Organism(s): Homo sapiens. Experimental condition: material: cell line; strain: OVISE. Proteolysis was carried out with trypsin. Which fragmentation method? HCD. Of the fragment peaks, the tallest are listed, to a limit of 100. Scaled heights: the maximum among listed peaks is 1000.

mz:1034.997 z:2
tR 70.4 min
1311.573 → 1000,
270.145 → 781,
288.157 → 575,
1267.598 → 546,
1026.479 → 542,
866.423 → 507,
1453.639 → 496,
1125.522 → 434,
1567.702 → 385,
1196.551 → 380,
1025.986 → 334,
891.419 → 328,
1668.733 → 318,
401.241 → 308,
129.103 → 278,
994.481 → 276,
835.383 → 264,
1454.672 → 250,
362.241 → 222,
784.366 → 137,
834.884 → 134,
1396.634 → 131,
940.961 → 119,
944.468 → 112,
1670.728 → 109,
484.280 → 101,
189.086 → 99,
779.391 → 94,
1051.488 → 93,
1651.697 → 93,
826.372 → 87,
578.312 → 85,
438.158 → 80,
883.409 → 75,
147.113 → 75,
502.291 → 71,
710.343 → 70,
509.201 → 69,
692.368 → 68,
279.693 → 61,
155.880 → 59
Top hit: STVLTNGEAAMQSSNSESKK
Match confidence: confident
Other candidates: none
PTMs: none | Formula: C82H141N25O35S | Calculated monoisotopic mass: 2067.9743 Da | Share of listed intensity explained: 82% | Bonds covered: 16 of 19 | Observed mass: 2067.979 Da | Residues the ladder does not order: S1-T2, S16-E17, S18-K19
Ion assignments: 147.113 = y1, 362.241 = y3, 578.312 = y5, 692.368 = y6, 779.391 = y7, 866.423 = y8, 994.481 = y9, 1125.522 = y10, 1196.551 = y11, 1267.598 = y12, 1396.634 = y13, 1453.639 = y14, 1567.702 = y15, 784.366 = y15^2, 1668.733 = y16, 834.884 = y16^2, 891.419 = y17^2, 940.961 = y18^2, 189.086 = b2, 288.157 = b3, 401.241 = b4, 502.291 = b5, 944.468 = b10, 129.103 = y1-18, 1651.697 = y16-17, 826.372 = y16-17^2, 270.145 = b3-18, 484.280 = b5-18, 1025.986 = prec-18^2, 1026.479 = prec-17^2, 835.383 = y16^2+i